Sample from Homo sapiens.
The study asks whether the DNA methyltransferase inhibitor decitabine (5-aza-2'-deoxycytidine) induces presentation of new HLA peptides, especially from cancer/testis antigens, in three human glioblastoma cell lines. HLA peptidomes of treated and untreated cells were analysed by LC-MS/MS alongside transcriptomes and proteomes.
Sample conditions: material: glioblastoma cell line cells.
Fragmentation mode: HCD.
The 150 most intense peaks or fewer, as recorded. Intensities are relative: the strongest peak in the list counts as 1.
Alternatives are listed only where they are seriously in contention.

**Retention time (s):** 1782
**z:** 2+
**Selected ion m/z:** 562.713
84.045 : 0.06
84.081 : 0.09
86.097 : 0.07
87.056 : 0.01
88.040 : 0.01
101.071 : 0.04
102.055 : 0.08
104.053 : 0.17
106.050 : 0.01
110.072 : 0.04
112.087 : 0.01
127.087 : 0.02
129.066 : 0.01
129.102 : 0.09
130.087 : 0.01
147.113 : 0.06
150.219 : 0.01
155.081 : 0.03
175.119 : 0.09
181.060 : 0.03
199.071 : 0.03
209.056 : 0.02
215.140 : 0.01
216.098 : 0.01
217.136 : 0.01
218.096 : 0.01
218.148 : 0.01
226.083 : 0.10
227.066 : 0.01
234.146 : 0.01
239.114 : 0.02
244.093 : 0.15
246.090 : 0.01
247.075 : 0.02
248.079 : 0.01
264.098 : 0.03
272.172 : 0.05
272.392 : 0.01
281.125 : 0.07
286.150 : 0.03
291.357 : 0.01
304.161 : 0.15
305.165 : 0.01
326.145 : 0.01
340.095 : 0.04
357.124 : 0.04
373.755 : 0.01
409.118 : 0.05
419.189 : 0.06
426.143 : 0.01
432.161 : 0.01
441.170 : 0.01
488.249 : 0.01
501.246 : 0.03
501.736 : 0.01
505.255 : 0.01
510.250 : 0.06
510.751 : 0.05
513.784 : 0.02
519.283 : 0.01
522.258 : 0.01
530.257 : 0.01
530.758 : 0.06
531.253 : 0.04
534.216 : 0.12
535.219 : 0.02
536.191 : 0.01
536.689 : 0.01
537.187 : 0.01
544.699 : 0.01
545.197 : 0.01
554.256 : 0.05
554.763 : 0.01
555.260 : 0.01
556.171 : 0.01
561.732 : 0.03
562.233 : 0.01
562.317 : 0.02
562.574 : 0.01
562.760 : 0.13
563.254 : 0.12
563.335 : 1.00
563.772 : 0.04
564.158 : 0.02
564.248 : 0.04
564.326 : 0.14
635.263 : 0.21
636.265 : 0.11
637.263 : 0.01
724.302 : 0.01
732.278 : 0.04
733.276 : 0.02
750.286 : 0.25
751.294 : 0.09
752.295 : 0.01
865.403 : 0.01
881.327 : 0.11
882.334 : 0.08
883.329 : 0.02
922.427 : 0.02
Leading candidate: ENMDTDDER
How sure: 99%
Intensity explained: 42%
Bonds covered: 7 of 8
Residues whose order the peaks leave open: E1-N2
Fragment matches:
y1 +R: 175.119
y2 +E: 304.161
y3 +D: 419.189
y4 +D: 534.216
y5 +T: 635.263
y6 +D: 750.286
y7 +M: 881.327
y7^2: 441.170
b2 +EN: 244.093
y2-H2O: 286.150
y6-H2O: 732.278
y7-H2O^2: 432.161
b2-H2O: 226.083
b2-NH3: 227.066
b3-H2O: 357.124
a1: 102.055
a2: 216.098
int(NM-CO): 218.096
int(NM): 246.090
int(MD): 247.075
Imm-E-H2O: 84.045
Imm-N: 87.056
Imm-D: 88.040
Imm-M: 104.053
Imm-R-NH3: 112.087
y2 iso1: 305.165
y4 iso1: 535.219
y5 iso1: 636.265
y5 iso2: 637.263
y6-H2O iso1: 733.276
y6 iso1: 751.294
y6 iso2: 752.295
y7 iso1: 882.334